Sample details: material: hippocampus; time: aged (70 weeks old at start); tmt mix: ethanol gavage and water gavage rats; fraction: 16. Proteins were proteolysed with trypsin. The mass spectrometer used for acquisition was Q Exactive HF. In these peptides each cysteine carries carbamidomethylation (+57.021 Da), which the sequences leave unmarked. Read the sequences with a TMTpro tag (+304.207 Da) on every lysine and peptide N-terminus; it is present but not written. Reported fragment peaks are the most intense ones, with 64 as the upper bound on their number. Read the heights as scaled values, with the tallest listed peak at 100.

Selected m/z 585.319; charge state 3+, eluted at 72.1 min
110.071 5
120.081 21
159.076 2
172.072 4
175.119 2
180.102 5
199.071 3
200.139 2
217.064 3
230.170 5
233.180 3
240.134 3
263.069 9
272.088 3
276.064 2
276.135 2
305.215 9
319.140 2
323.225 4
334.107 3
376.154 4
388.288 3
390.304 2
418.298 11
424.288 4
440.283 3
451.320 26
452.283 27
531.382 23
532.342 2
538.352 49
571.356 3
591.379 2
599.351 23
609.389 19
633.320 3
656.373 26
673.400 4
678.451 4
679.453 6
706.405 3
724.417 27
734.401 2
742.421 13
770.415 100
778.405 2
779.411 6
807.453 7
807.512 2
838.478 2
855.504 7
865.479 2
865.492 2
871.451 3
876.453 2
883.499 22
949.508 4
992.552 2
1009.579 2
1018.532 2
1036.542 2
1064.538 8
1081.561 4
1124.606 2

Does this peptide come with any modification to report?
Modified: yes (oxidation on M6).

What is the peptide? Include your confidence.
FFGNLM(ox)DASK
P(correct): 99%

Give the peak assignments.
451.320 = y1 | 538.352 = y2 | 609.389 = y3 | 724.417 = y4 | 871.451 = y5 | 452.283 = b1 | 599.351 = b2 | 656.373 = b3 | 770.415 = b4 | 883.499 = b5 | 591.379 = y3-H2O | 706.405 = y4-H2O | 807.453 = y5-CH4SO | 1081.561 = y7-NH3 | 865.492 = b5-H2O | 424.288 = a1 | 571.356 = a2 | 742.421 = a4 | 855.504 = a5 | 159.076 = internal-AS | 172.072 = internal-GN | 263.069 = internal-M(ox)D | 319.140 = internal-FGN | 334.107 = internal-M(ox)DA | 376.154 = internal-LM(ox)D | 120.081 = F immonium | 305.215 = cleaved tag

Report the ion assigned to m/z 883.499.
The peak at m/z 883.499 is b5: the first 5 residues (FFGNL), charge 1+.

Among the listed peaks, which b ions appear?
b1, b2, b3, b4 and b5.